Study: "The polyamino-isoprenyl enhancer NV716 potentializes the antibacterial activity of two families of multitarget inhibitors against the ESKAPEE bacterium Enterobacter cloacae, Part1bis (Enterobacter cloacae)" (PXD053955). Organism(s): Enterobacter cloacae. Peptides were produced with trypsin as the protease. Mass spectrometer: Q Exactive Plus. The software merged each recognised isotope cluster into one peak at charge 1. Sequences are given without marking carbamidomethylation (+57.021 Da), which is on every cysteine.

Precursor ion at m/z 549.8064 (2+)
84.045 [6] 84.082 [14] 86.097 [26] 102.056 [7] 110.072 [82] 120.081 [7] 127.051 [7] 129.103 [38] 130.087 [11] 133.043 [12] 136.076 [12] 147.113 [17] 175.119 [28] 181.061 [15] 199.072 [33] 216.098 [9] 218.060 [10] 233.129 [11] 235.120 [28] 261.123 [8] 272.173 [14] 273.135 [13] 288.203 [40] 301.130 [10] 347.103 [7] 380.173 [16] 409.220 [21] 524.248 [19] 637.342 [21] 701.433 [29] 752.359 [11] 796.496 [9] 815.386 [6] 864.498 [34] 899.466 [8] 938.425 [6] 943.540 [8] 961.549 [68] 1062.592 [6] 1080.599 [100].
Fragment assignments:
mz,ion
84.045,imm(Q-NH3)
86.097,imm(L/I)
110.072,imm(H)
136.076,imm(Y)
175.119,y1
233.129,internal-PY-CO
235.120,b2
261.123,internal-PY
288.203,y2
380.173,b3-H2O
701.433,y6
864.498,y7
943.540,y8-H2O
961.549,y8
Candidate sequences: {"HPYTQALLR": "uncertain", "HPYTQALIR": "uncertain"}
Measured neutral mass: 1097.598 Da